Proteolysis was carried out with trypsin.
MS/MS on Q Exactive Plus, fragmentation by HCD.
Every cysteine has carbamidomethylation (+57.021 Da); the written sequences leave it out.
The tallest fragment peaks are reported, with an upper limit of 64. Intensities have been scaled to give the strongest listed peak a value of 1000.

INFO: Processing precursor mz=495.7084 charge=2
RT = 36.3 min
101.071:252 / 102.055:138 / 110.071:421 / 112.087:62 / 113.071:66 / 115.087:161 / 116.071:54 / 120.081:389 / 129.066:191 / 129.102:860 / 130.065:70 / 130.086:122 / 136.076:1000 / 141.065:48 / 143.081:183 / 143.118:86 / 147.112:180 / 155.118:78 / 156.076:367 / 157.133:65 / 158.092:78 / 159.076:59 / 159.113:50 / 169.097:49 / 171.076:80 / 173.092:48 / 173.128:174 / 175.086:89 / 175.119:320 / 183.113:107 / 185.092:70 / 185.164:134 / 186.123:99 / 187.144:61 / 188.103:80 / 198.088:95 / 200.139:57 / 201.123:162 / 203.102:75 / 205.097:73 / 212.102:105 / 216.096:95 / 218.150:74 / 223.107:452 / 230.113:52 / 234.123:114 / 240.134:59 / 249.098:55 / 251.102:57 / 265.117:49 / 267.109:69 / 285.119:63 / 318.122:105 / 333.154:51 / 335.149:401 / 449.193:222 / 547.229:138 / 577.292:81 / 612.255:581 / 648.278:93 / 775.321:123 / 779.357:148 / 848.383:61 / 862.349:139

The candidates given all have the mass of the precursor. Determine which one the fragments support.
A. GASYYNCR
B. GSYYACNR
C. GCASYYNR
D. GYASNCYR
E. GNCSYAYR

Answer: A
b and y ions with a match: 8 for A, 2 for B, 1 for C, 2 for D and 1 for E.

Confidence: confident
Matched peaks: a2 (101.071) | immonium R-NH3 (112.087) | b2 (129.066) | immonium Y (136.076) | y1-NH3 (158.092) | y1 (175.119) | a3 (188.103) | b3-H2O (198.088) | b3 (216.096) | y2-NH3 (318.122) | y2 (335.149) | y3 (449.193) | y4 (612.255) | y5 (775.321) | y6 (862.349)